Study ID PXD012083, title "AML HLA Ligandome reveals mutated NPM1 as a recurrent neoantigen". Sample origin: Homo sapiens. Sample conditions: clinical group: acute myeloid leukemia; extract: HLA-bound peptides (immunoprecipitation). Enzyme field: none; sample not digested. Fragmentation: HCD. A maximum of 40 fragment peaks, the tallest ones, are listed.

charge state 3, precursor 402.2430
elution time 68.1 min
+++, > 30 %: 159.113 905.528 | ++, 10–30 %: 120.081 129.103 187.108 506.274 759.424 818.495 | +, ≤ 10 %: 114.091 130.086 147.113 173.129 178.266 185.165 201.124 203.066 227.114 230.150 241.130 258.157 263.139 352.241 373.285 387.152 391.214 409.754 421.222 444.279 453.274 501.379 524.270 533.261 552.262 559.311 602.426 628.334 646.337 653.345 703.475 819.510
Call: SVISDTTKLLK (prob. 0.99)
Modified residues: none; Calculated mass: 1203.7075 Da; Error: -0.2 ppm; Intensity explained: 64%; Taxon: Homo sapiens
Interpreted peaks:
y1	147.113
y3	373.285
y4	501.379
y5	602.426
y6	703.475
y6^2+	352.241
y7	818.495
y7^2+	409.754
y8	905.528
y8^2+	453.274
b2	187.108
y1-H2O	129.103
y1-NH3	130.086
a2	159.113
internal IS-CO	173.129
internal IS	201.124
internal SD	203.066
internal TK	230.150